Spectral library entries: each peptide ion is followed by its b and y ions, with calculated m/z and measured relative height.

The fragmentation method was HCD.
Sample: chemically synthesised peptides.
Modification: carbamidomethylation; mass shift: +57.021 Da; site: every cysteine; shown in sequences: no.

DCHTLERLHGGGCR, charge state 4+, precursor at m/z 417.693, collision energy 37
168.078 2 y2^2+
175.119 27 y1
196.589 10 y3^2+
225.100 14 y4^2+
253.611 1 y5^2+
276.065 6 b2
304.824 1 y8^3+
322.140 16 y6^2+
335.150 20 y2
347.838 1 y9^3+
378.682 3 y7^2+
385.533 2 y10^3+
388.186 1 b9^3+
392.171 40 y3
413.124 5 b3
419.216 7 y11^3+
449.193 49 y4
456.703 17 b7^2+
464.902 6 y12^3+
506.214 100 y5
513.245 8 b8^2+
514.171 4 b4
521.254 36 y9^2+
577.796 37 y10^2+
628.320 51 y11^2+
643.273 20 y6
667.307 1 b12^2+
756.357 13 y7
912.399 2 b7
1025.483 2 b8

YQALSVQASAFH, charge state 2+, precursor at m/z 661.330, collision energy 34
156.077 46 y1
292.129 100 b2
303.145 30 y2
330.659 1 y6^2+
363.166 56 b3
374.182 15 y3
380.193 1 y7^2+
461.214 19 y4
476.250 2 b4
480.251 1 y9^2+
532.251 16 y5
563.282 1 b5
660.310 8 y6
662.351 1 b6
759.378 7 y7
846.410 18 y8
959.495 9 y9
1030.532 18 y10
1158.590 1 y11

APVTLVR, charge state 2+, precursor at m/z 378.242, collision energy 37
169.097 23 b2
175.119 44 y1
268.166 1 b3
274.187 7 y2
342.724 3 y6^2+
387.271 12 y3
488.319 100 y4
587.388 70 y5
684.440 11 y6